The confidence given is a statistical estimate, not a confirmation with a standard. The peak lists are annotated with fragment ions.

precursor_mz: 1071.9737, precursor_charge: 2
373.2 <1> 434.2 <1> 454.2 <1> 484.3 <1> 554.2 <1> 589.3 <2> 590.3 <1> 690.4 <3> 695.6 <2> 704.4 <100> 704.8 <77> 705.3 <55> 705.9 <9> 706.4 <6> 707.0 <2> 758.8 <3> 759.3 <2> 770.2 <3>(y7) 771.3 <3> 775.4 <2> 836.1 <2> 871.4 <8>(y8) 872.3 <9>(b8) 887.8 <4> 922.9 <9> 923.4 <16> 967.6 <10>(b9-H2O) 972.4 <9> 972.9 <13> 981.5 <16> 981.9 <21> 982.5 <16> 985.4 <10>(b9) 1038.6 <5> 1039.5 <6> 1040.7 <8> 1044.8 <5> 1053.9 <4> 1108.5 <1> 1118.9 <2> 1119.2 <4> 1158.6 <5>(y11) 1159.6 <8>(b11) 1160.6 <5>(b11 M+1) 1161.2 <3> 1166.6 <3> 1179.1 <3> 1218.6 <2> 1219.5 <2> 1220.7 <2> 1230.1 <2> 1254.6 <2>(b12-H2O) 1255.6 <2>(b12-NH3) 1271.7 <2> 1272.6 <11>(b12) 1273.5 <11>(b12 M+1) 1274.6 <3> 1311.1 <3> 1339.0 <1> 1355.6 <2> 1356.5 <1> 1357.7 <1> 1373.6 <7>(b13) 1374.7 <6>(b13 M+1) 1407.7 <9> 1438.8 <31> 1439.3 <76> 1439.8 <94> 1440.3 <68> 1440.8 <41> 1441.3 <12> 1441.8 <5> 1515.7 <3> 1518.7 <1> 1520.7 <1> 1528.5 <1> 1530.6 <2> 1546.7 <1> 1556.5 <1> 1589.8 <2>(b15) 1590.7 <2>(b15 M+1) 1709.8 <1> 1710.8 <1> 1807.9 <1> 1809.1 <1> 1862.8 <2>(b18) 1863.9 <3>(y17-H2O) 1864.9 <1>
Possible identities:
- SSSTAYM[Oxidation]QLSSLTSEDSAVY 90%
Elemental formula: C89H139N21O38S
Calculated mass: 2141.9311 Da
Intensity explained: 12%
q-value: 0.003
Cleavage: one end was not made by the enzyme

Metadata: The sample was sourced from Arabidopsis thaliana. Sample details: material: seedlings (2-week-old); extract: anti-GFP immunoprecipitate. The enzyme used for digestion was trypsin. Acquired on Orbitrap Fusion. Fragments were measured at unit resolution, so match them within 0.5 m/z.